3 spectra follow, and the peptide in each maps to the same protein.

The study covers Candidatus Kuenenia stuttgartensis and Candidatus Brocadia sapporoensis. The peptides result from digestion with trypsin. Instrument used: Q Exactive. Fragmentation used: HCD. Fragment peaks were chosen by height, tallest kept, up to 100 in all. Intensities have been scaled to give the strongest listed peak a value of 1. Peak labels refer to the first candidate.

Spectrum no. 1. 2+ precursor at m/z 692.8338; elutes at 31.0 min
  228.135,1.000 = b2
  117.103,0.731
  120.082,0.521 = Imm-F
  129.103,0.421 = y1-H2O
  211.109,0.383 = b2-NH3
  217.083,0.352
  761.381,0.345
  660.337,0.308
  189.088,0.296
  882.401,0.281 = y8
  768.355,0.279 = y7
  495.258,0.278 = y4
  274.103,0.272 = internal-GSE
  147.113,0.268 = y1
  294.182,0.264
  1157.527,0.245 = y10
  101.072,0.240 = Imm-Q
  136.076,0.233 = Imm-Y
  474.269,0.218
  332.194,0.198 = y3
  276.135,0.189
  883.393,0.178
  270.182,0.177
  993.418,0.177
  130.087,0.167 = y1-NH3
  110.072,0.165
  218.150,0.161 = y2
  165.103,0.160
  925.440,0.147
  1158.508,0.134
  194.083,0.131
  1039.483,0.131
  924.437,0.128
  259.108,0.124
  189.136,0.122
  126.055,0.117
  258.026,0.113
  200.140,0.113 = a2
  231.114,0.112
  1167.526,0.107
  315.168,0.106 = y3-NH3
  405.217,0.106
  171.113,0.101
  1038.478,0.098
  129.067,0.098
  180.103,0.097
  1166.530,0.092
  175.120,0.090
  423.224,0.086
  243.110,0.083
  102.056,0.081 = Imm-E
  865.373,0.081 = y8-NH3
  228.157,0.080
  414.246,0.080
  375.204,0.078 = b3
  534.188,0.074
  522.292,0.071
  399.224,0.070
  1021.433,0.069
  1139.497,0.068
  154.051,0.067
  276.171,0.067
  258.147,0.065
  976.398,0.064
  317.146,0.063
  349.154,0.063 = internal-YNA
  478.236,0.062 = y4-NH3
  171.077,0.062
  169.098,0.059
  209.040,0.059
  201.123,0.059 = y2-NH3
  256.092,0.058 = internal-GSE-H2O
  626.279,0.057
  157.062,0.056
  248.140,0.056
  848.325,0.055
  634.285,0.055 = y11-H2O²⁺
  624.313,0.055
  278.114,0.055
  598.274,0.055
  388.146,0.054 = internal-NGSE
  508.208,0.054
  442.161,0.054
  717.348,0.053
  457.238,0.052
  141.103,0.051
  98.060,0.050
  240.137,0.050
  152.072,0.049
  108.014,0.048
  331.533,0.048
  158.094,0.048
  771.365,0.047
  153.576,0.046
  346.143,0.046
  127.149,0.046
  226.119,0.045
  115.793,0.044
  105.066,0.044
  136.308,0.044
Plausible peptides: {"VQFQNGSEYNAK": "99%"}

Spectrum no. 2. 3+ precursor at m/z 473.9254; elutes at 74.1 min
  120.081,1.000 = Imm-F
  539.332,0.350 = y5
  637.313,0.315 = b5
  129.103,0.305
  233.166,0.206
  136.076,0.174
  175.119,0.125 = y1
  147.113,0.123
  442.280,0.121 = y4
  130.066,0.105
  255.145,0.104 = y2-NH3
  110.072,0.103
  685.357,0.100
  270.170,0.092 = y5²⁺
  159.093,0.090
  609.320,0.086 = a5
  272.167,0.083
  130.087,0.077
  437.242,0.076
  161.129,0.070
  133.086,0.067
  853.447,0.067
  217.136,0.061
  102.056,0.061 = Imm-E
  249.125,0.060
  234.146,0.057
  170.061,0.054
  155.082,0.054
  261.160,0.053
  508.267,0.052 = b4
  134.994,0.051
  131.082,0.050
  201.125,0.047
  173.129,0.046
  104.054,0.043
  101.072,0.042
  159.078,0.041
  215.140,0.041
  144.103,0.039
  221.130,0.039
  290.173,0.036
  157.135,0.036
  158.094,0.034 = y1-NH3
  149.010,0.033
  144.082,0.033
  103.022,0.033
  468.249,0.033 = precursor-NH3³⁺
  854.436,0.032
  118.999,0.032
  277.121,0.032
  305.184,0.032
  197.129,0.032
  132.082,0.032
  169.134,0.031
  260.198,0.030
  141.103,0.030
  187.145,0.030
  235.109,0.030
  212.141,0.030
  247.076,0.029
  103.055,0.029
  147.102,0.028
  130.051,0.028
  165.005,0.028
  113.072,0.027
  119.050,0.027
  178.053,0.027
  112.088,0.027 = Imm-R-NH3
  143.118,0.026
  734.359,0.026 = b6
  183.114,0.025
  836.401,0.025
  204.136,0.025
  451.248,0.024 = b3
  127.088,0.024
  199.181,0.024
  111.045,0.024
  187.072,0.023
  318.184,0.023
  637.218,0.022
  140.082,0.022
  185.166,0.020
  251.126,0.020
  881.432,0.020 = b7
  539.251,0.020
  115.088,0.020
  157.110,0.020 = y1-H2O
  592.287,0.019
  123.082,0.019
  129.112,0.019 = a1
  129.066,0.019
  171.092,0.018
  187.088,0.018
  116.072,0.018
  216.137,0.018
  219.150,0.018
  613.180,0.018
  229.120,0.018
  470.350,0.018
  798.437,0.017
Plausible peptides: {"RFFGEPFPGIPR": "99%"}

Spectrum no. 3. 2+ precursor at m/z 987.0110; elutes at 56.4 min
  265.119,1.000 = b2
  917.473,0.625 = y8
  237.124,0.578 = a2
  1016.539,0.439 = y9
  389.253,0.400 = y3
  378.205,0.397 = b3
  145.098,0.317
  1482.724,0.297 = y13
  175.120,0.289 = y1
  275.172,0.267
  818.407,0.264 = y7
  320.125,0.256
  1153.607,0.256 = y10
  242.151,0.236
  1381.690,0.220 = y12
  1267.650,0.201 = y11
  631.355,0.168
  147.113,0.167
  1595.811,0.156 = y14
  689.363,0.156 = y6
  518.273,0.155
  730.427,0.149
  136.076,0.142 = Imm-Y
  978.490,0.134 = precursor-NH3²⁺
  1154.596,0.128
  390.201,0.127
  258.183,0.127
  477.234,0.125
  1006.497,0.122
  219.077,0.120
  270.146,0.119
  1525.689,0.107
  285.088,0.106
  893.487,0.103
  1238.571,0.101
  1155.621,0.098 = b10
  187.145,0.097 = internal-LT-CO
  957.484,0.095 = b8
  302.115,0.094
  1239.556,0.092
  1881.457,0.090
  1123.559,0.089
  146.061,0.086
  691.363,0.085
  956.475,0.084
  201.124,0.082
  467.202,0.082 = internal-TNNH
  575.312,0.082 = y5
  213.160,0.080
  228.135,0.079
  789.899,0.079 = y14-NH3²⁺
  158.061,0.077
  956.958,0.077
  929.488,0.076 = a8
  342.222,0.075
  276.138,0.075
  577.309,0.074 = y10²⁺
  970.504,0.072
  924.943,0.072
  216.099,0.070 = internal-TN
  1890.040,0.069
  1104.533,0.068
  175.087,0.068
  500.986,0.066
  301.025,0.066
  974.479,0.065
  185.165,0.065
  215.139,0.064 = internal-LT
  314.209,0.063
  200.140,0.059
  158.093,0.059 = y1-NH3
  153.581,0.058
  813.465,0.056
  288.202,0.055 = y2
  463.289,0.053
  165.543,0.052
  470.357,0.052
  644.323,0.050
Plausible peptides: {"TYILTNNHVVENADTIR": "99%"}

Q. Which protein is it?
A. Similar to serine proteinase HtrA/DegQ/DegS family (htrA, Q1Q415, Kuenenia stuttgartiensis).

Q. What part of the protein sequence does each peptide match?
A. RFFGEPFPGIPR (88-99), TYILTNNHVVENADTIR (132-148), VQFQNGSEYNAK (149-160).

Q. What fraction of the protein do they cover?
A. Of 496 residues, they cover 41 (8%).